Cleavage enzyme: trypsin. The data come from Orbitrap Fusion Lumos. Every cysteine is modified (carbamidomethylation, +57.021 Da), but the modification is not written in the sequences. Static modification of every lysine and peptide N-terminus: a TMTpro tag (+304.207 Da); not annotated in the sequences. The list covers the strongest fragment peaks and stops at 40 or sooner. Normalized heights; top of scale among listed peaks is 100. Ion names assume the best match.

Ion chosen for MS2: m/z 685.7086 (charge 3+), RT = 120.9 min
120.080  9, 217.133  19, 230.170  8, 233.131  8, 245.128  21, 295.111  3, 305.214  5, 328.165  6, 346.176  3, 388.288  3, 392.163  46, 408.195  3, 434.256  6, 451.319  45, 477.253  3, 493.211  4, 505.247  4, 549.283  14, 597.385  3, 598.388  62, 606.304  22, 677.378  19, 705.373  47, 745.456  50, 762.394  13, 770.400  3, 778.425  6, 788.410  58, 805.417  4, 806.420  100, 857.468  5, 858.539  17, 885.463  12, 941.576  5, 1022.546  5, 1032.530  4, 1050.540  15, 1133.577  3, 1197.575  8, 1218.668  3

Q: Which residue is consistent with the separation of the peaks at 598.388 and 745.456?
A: Observed 147.068, residue mass 147.068, matched to phenylalanine (F).

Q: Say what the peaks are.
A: y1 +K at 451.32; y2 +F at 598.39; y3 +F at 745.46; y4 +I at 858.54; b1 +E at 434.26; b2 +D at 549.28; b3 +G at 606.30; b4 +V at 705.37; b5 +T at 806.42; b7 +PF at 1050.54; b8 +M[Oxidation] at 1197.58; y5-CH4SO at 941.58; b5-H2O at 788.41; b6-H2O at 885.46; b7-H2O at 1032.53; b8-CH4SO at 1133.58; a4 at 677.38; a5 at 778.43; a7 at 1022.55; int PF-CO at 217.13; int PF at 245.13; int FM[Oxidation] at 295.11; int TPF-H2O at 328.17; int TPF at 346.18; int PFM[Oxidation] at 392.16; int FM[Oxidation]I at 408.20; int TPFM[Oxidation] at 493.21; int PFM[Oxidation]I at 505.25; imm(F) at 120.08; intact tag at 305.21

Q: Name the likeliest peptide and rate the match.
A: EDGVTPFM[Oxidation]IFFK, confident

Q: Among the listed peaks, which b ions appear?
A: b1, b2, b3, b4, b5, b7 and b8.

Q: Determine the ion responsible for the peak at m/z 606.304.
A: The peak at m/z 606.304 is the ion b3, which here means the first 3 residues (EDG), charge 1+.

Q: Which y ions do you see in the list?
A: y1, y2, y3 and y4.

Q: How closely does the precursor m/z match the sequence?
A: Calculated m/z: 685.7087; error: -0.2 ppm.